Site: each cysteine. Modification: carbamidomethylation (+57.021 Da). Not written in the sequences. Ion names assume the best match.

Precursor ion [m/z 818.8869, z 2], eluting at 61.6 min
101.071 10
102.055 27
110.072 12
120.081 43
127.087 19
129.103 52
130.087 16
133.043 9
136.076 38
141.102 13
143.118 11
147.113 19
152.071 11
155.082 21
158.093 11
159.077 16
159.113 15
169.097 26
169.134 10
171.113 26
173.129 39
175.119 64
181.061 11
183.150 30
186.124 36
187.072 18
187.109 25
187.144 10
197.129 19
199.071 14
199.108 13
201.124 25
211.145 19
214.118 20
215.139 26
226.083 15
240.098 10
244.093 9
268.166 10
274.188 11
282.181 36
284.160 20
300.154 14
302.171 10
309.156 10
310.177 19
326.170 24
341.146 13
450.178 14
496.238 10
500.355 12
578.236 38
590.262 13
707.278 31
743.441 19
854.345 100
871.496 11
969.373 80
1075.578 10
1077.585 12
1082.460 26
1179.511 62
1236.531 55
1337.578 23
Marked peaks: y6+ at 854.35; y7+ at 969.37; y1+ at 175.12; y9+ at 1179.51; y10+ at 1236.53; imm. F at 120.08; SL-CO internal at 173.13; y4+ at 578.24; b3-H2O+ at 282.18; y5+ at 707.28; PL-CO internal at 183.15; imm. E at 102.06; LT internal at 215.14; y8+ at 1082.46; b2-H2O+ at 169.10; SL internal at 201.12; b2+ at 187.11; PLD internal at 326.17; y11+ at 1337.58; GP internal at 155.08; SLT-H2O internal at 284.16; GP-CO internal at 127.09; LT-H2O internal at 197.13; PL internal at 211.15; TG internal at 159.08; a2+ at 159.11; y3+ at 450.18; y9++ at 590.26; y1-NH3+ at 158.09; SLT internal at 302.17; GPL internal at 268.17; imm. Q at 101.07; LT-CO internal at 187.14; imm. C(cam) at 133.04
Interpretation: VSLTGPLDFEQCDR
Assignment confidence: 99%
Formula: C69H109N19O25S
Calculated mass: 1635.7563 Da
Organism: Homo sapiens
Observed mass: 1635.759 Da

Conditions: The material is from Homo sapiens. The sample: strain: HUVEC (primary human umbilical vein endothelial cells); treatment: untreated; method: shotgun LC-MS/MS, Q Exactive. Proteins were digested with trypsin. Ion dissociation was performed by HCD.